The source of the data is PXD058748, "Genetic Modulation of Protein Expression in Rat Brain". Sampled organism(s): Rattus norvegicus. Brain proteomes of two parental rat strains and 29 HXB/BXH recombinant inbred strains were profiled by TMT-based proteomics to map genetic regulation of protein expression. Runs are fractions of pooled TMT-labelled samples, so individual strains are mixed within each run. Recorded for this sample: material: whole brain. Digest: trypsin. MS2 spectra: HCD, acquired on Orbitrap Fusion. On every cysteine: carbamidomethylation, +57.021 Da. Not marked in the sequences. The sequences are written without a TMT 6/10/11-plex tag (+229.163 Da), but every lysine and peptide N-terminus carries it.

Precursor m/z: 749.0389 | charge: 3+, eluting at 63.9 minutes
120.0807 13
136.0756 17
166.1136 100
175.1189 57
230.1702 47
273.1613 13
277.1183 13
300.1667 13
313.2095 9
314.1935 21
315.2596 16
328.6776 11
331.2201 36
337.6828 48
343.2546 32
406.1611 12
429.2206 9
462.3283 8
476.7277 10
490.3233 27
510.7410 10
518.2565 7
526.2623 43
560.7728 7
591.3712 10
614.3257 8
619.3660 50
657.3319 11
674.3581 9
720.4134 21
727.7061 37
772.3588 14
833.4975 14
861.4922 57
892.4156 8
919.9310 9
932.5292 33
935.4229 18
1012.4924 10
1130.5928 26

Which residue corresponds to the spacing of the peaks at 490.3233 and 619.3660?
The distance between the peaks is 129.0427, which fits the residue mass of glutamate (E), 129.0426.

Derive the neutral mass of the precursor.
2244.095 Da, where the mass equals 3 times (m/z − 1.00728).

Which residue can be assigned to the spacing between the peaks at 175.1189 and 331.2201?
The two peaks differ by 156.1012; this matches arginine (R), residue mass 156.1011.

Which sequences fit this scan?
1. LFEELAM(ox)DVYDEVDRR [near certain]

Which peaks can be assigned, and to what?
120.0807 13 immonium F
136.0756 17 immonium Y
166.1136 100 y2++
175.1189 57 y1
230.1702 47 tag ion
273.1613 13 y4++
277.1183 13 int(FE)
300.1667 13 unknown
313.2095 9 y2-H2O
314.1935 21 y2-NH3
315.2596 16 a1
328.6776 11 y5-H2O++
331.2201 36 y2
337.6828 48 y5++
343.2546 32 b1
406.1611 12 int(FEE)
429.2206 9 y3-NH3
462.3283 8 a2
476.7277 10 y7++
490.3233 27 b2
510.7410 10 unknown
518.2565 7 unknown
526.2623 43 y8++
560.7728 7 unknown
591.3712 10 a3
614.3257 8 unknown
619.3660 50 b3
657.3319 11 y5-NH3
674.3581 9 y5
720.4134 21 unknown
727.7061 37 prec-CH4SO+++
772.3588 14 y6-NH3
833.4975 14 a5
861.4922 57 b5
892.4156 8 unknown
919.9310 9 unknown
932.5292 33 b6
935.4229 18 y7-NH3
1012.4924 10 unknown
1130.5928 26 b8-CH4SO

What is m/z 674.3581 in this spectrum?
m/z: 674.3581 | Ion: y5 | Description: the last 5 residues (EVDRR), charge 1+

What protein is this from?
ARF GTPase-activating protein GIT1 (Git1, Q9Z272), residues 284 to 299; it is shared, with other genes numbering 1.